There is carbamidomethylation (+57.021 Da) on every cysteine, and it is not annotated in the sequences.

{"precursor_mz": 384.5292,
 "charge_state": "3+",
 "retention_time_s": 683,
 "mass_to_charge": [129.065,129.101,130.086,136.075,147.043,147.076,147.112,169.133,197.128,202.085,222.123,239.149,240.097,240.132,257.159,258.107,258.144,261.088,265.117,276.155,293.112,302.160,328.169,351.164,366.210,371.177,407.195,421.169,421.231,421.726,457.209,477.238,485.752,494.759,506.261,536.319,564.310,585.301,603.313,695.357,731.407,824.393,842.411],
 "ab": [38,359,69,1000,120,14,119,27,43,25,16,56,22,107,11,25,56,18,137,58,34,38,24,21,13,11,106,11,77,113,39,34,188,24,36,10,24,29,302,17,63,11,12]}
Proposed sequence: YEQKPVMEK
Assignment confidence: 99%
Modifications: none | Elemental formula: C51H82N12O16S | Intensity explained: 86% | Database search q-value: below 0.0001 | Protein's organism: Caenorhabditis elegans | Precursor neutral mass: 1150.566 Da
Matched peaks:
- y1, 147.112
- y2, 276.155
- y3, 407.195
- y4, 506.261
- y5, 603.313
- y5^2, 302.160
- y6, 731.407
- y6^2, 366.210
- y8^2, 494.759
- b2, 293.112
- b3, 421.169
- y1-H2O, 129.101
- y1-NH3, 130.086
- y2-H2O, 258.144
- y5-H2O, 585.301
- y7-H2O^2, 421.231
- y7-NH3^2, 421.726
- y8-H2O^2, 485.752
- a2, 265.117
- int. PV-CO, 169.133
- int. PV, 197.128
- int. EQ-H2O, 240.097
- int. QK, 257.159
- int. EQ, 258.107
- int. ME, 261.088
- int. PVM, 328.169
- int. PVME, 457.209
- imm Y, 136.075

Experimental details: organism=Caenorhabditis elegans. Sample details: material: embryos; treatment: heat stress (26 °C); extract: GFP-Trap immunoprecipitation. Digestion was done with trypsin. Acquired on Orbitrap Exploris 480 with HCD.